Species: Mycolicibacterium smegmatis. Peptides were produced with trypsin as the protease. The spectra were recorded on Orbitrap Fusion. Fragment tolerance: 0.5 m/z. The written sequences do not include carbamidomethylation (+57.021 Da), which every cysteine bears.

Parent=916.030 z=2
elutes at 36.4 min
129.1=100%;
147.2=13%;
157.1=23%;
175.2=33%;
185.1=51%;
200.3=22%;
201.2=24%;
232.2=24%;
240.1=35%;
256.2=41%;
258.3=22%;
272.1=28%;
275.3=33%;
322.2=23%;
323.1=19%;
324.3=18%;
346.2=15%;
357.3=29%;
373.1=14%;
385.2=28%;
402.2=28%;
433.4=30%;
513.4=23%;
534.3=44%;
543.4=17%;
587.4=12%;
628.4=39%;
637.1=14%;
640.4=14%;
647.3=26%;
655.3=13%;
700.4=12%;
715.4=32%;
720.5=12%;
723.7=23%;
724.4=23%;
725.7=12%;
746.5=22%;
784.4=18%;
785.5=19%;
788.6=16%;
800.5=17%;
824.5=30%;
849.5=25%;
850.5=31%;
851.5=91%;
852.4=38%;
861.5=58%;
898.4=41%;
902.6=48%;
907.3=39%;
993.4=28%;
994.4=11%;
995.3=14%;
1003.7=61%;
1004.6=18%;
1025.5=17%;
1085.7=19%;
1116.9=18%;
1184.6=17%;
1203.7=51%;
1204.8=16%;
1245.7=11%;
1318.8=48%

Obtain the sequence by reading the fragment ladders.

Charge 2+ and m/z 916.030 put the neutral mass of the precursor at 1830.045 Da.

Reading from the C-terminal end, the y series starts at water plus a proton (19.018):
y1 147.2: +128.2 = K/Q
y2 275.3: +128.1 = K/Q
y3 346.2: +70.9 = A
y4 433.4: +87.2 = S
y5 534.3: +100.9 = T
y6 647.3: +113.0 = L/I
y7 746.5: +99.2 = V
y? 902.6: +156.1 = a gap consistent with R, or G + V
y? 1003.7: +101.1 = T
y? 1203.7: +200.0 = a gap consistent with A + E, or L/I + S, or T + V
y? 1318.8: +115.1 = D
Last y ion to MH+: 512.3 = an open gap

b series, read from the N-terminus, starting from a proton (1.007):
b2 185.1: +184.1 = a gap consistent with A + L/I, or P + S
b3 256.2: +71.1 = A
b4 385.2: +129.0 = E
b5 513.4: +128.2 = K/Q
b6 628.4: +115.0 = D
b7 715.4: +87.0 = S
b? 1085.7: +370.3 = an open gap
b? 1184.6: +98.9 = V

Given the precursor mass, the b ion at 715.4 and the y ion at 1003.7 break bonds that are 113.0 apart: L/I

The steps fix [184.1]AE(K/Q)DSLT[156.1]VLTSA(K/Q)(K/Q), where a mass stands for residues that they leave open. Mass does not tell L from I, so L stands for either.

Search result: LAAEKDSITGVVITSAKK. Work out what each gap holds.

LA accounts for the 184.1 gap (calc. 184.121).
GV accounts for the 156.1 gap (calc. 156.090).
The whole peptide comes to 1830.046 Da, against 1830.045 measured.

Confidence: confident
Annotated peaks: y1-H2O (129.1), y1 (147.2), a2 (157.1), b2 (185.1), b3 (256.2), y2-NH3 (258.3), y2 (275.3), y3 (346.2), a4 (357.3), b4 (385.2), y4 (433.4), b5 (513.4), y5 (534.3), b11^2 (543.4), b6 (628.4), y6 (647.3), b7 (715.4), y7 (746.5), y15^2 (788.6), a8 (800.5), y9 (902.6), precursor-H2O^2 (907.3), y10 (1003.7), y10 isotope (1004.6), b11 (1085.7), b12 (1184.6), y12 (1203.7), y12 isotope (1204.8), y13 (1318.8)